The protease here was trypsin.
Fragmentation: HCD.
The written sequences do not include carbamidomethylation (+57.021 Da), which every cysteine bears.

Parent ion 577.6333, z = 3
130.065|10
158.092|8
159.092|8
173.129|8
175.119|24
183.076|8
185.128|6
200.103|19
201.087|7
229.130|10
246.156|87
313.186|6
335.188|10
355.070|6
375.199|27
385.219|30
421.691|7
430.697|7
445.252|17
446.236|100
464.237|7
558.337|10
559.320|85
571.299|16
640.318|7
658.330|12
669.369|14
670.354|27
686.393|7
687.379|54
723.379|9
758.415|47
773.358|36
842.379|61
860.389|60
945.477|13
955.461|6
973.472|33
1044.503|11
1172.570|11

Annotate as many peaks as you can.
175.119: y1 +R
246.156: y2 +A
375.199: y3 +Q[Deamidated]
446.236: y4 +A
559.320: y5 +L
687.379: y6 +Q
758.415: y7 +A
385.219: b3 +RLD
571.299: b4 +W
658.330: b5 +S
773.358: b6 +D
860.389: b7 +S
430.697: b7^2
973.472: b8 +L
1044.503: b9 +A
1172.570: b10 +Q
158.092: y1-17
229.130: y2-17
670.354: y6-17
640.318: b5-18
842.379: b7-18
421.691: b7-18^2
955.461: b8-18
945.477: a8
185.128: internal LA
200.103: internal AQ
201.087: internal AQ[Deamidated]
313.186: internal LAQ
159.092: immonium W

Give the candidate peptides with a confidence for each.
RLDWSDSLAQLAQ[Deamidated]AR (confidence 0.99)